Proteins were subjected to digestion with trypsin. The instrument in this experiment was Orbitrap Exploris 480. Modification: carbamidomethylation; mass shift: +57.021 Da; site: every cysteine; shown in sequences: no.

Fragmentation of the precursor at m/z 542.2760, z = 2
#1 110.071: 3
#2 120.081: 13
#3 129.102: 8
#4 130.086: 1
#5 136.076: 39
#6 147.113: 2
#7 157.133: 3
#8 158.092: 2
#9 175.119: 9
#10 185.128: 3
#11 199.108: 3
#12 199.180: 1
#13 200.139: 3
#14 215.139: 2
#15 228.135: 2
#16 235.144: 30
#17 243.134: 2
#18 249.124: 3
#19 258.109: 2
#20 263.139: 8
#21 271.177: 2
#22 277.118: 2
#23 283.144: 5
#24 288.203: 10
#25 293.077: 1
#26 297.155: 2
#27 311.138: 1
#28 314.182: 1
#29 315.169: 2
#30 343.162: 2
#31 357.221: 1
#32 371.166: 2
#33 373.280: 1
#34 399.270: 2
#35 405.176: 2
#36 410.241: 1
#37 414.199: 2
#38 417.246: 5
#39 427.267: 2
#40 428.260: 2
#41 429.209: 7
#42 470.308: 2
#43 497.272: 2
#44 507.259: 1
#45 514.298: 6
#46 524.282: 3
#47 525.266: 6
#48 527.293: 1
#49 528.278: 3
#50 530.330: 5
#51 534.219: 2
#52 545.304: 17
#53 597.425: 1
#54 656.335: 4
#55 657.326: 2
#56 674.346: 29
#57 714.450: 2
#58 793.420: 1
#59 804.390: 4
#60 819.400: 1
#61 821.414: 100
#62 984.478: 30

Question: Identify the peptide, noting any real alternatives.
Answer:
* VYFEQELR (99%)

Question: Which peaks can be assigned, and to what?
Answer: 175.119: y1, 288.203: y2, 417.246: y3, 545.304: y4, 674.346: y5, 821.414: y6, 984.478: y7, 263.139: b2, 158.092: y1-NH3, 271.177: y2-NH3, 527.293: y4-H2O, 528.278: y4-NH3, 656.335: y5-H2O, 657.326: y5-NH3, 804.390: y6-NH3, 235.144: a2, 215.139: int. EL-CO, 243.134: int. EL, 249.124: int. FE-CO, 258.109: int. EQ, 277.118: int. FE, 283.144: int. YF-CO, 311.138: int. YF, 405.176: int. FEQ, 534.219: int. FEQE, 120.081: imm F, 136.076: imm Y

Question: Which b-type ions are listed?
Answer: b2.

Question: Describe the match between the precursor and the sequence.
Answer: Theoretical m/z 542.2771; mass error -2.0 ppm.

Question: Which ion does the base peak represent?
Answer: At m/z 821.414: y6, corresponding to the last 6 residues (FEQELR), charge 1+.

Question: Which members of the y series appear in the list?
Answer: y1, y2, y3, y4, y5, y6 and y7.